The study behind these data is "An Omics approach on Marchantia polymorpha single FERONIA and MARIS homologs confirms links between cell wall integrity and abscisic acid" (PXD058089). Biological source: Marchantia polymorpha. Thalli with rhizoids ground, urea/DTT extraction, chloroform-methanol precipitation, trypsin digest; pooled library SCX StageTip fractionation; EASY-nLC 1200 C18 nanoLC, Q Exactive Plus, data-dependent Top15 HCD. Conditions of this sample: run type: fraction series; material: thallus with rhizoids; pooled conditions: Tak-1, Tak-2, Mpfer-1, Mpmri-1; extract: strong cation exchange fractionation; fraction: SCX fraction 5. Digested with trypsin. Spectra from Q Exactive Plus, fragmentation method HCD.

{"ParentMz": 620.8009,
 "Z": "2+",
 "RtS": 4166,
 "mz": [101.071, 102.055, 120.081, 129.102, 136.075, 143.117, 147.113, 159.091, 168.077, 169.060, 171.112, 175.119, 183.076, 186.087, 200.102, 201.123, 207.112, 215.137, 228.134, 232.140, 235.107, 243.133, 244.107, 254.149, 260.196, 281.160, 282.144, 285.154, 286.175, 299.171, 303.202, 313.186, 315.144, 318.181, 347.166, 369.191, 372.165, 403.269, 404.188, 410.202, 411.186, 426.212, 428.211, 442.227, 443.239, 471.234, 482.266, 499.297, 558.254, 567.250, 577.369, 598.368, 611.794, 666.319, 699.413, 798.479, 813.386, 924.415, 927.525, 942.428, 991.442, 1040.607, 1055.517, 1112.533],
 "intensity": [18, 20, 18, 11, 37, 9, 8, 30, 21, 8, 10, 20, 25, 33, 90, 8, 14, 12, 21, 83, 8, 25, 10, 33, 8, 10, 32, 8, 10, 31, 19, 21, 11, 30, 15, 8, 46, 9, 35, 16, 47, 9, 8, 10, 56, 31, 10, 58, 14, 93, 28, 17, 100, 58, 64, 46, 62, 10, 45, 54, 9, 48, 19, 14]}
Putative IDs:
- QGIEFVYGN[Deamidated]GR	secure
Modifications: deamidation on N9 | Monoisotopic mass: 1239.5884 Da | Intensity explained: 53% | From protein: UDP-glucose 4,6-dehydratase (AXG93_4666s1170, A0A176W4M3) | Residues the ladder does not order: none
Peak annotations: y1 +R = 175.119, y2 +G = 232.140, y3 +N[Deamidated] = 347.166, y4 +G = 404.188, y5 +Y = 567.250, y6 +V = 666.319, y7 +F = 813.386, y8 +E = 942.428, y9 +I = 1055.517, y10 +G = 1112.533, b2 +QG = 186.087, b3 +I = 299.171, b4 +E = 428.211, y8-H2O = 924.415, b2-H2O = 168.077, b2-NH3 = 169.060, b3-H2O = 281.160, b3-NH3 = 282.144, b4-H2O = 410.202, b4-NH3 = 411.186, b5-NH3 = 558.254, b9-H2O = 991.442, a1 = 101.071, p-H2O++ = 611.794, internal-GI-CO = 143.117, internal-GI = 171.112, internal-IE-CO = 215.137, internal-IE = 243.133, Imm-E = 102.055, Imm-F = 120.081, Imm-Y = 136.075